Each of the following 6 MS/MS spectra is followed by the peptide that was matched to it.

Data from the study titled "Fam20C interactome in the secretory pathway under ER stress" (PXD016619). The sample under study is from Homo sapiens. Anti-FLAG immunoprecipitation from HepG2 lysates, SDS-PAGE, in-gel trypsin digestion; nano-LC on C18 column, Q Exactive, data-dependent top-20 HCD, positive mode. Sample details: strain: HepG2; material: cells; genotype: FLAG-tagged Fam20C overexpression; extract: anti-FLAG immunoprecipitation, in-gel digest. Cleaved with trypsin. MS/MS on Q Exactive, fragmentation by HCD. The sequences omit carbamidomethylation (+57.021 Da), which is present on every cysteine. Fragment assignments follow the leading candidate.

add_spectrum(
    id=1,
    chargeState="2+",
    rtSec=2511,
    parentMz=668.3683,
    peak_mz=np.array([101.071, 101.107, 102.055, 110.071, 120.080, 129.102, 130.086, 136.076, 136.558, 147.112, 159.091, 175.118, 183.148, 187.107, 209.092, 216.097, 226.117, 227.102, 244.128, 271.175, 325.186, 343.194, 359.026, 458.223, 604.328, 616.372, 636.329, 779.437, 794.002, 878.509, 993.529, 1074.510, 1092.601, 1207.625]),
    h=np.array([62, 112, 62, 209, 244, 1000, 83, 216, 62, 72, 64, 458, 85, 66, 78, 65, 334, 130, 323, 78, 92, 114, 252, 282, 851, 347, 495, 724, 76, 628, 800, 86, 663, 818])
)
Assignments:
mz,ion
1207.625,y10
993.529,y8
779.437,y6
1092.601,y9
878.509,y7
175.118,y1
616.372,y5
226.117,b2-H2O
244.128,b2
458.223,b4
136.076,imm Y
227.102,b2-NH3
343.194,b3
101.107,a1
325.186,b3-H2O
271.175,y2-NH3
216.097,internal SQ
101.071,imm Q
Likeliest peptide: KDVDVYSQILR (confidence 99%)
Mass error: +2.0 ppm
From protein: Nuclear pore complex protein Nup85 (NUP85, Q9BW27)

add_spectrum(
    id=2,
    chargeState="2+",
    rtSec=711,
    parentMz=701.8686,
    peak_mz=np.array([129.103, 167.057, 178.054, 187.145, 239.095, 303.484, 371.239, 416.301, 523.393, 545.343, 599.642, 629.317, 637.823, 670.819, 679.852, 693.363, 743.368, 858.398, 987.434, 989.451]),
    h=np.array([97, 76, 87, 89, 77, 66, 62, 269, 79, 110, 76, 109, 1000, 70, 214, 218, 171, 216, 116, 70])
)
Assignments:
mz,ion
416.301,y3
693.363,precursor-NH3++
858.398,b7
743.368,b6
987.434,b8
545.343,y4
129.103,y1-H2O
187.145,a2
371.239,b3
Likeliest peptide: TLREQDDELRK (confidence 90%)
Mass error: +1.0 ppm
From protein: Plakophilin-3 (PKP3, Q9Y446)

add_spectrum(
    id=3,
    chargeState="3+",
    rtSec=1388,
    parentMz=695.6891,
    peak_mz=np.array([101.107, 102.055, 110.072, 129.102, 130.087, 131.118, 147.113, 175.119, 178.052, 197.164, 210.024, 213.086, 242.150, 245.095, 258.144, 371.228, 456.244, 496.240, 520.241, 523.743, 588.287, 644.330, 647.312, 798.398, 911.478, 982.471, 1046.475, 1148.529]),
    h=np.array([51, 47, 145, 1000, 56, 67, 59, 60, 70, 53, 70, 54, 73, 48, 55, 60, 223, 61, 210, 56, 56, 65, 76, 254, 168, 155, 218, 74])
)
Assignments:
mz,ion
129.102,y1-H2O
798.398,b7
456.244,b8++
1046.475,y9
520.241,y4
911.478,b8
644.330,y11++
371.228,b3
147.113,y1
130.087,y1-NH3
523.743,y9++
258.144,y2-H2O
213.086,internal PD
101.107,a1
245.095,internal PM[Oxidation]
102.055,imm E
Likeliest peptide: KLETNPDIKPSNVEPM[Oxidation]EK (confidence 90%)
Mass error: -0.2 ppm
From protein: Guanine nucleotide-binding protein-like 3 (GNL3, Q9BVP2)

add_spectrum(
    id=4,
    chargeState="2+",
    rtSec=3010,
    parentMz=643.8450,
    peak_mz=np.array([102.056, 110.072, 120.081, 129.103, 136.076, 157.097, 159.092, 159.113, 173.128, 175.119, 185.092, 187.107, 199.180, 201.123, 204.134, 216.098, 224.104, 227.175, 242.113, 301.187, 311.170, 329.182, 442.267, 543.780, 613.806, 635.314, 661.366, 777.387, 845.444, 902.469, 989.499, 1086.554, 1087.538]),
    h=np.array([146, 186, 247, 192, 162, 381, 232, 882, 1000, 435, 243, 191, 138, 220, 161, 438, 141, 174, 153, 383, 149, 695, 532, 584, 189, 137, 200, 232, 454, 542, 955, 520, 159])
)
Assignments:
mz,ion
173.128,a2
989.499,y9
543.780,y10++
902.469,y8
1086.554,y10
845.444,y7
175.119,y1
157.097,internal PS-CO
120.081,imm F
185.092,internal PS
201.123,b2
661.366,y5
242.113,internal PSG
102.056,imm E
224.104,internal PSG-H2O
Likeliest peptide: SLPSGPSPEIFR (confidence 90%)
Mass error: +6.8 ppm
From protein: Tubulin epsilon and delta complex protein 1 (TEDC1, Q86SX3)

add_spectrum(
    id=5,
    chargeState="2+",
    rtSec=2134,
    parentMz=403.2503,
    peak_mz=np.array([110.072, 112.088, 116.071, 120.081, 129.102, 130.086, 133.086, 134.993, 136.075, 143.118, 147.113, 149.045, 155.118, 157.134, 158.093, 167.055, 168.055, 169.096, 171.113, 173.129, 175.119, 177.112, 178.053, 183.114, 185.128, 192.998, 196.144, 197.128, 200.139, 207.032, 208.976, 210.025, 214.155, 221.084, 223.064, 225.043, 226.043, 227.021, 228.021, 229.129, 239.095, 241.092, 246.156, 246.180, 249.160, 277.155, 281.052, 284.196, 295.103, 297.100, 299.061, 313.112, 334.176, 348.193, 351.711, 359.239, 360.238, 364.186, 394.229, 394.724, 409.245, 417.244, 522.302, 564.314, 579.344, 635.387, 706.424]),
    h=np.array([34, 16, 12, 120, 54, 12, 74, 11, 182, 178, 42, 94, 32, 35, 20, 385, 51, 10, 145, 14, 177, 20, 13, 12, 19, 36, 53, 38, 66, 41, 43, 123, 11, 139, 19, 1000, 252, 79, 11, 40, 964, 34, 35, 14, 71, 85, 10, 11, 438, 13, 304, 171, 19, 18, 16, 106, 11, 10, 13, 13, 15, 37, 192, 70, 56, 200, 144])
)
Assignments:
mz,ion
635.387,y5
522.302,y4
136.075,imm Y
143.118,a2
175.119,y1
171.113,b2
706.424,y6
359.239,y3
229.129,y2-NH3
246.156,y2
158.093,y1-NH3
348.193,internal ALY
112.088,imm R-NH3
284.196,b3
Likeliest peptide: VALYIAR (confidence 99%)
Mass error: +0.3 ppm
From protein: Acetoacetyl-CoA synthetase (AACS, Q86V21)

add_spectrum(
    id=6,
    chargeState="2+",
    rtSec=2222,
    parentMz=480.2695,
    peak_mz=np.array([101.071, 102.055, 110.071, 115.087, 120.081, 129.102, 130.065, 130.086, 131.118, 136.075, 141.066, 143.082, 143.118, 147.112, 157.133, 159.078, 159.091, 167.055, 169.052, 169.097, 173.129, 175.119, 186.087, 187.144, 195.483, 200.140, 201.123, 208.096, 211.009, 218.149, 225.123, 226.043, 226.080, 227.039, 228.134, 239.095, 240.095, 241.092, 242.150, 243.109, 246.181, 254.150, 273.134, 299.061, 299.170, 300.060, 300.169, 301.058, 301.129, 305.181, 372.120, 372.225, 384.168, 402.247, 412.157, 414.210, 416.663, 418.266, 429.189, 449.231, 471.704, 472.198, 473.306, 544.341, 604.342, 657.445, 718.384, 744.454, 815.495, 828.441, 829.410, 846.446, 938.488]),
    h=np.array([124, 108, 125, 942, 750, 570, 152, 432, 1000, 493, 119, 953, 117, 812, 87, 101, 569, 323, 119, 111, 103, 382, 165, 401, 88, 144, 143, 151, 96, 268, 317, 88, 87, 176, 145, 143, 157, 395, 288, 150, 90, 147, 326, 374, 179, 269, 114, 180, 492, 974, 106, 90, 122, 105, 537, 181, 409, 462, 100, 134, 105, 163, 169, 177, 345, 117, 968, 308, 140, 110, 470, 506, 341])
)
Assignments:
mz,ion
305.181,y3
718.384,y6
147.112,y1
129.102,y1-H2O
159.091,imm W
846.446,y7
829.410,y7-NH3
418.266,y4
130.086,y1-NH3
604.342,y5
225.123,b2-NH3
242.150,b2
218.149,y2
414.210,internal NWL
200.140,y2-H2O
201.123,y2-NH3
101.071,imm Q
828.441,y7-H2O
429.189,internal QNW
Likeliest peptide: IQNWLSAK (confidence 99%)
Mass error: +0.9 ppm
From protein: Cyclic GMP-AMP synthase (CGAS, Q8N884)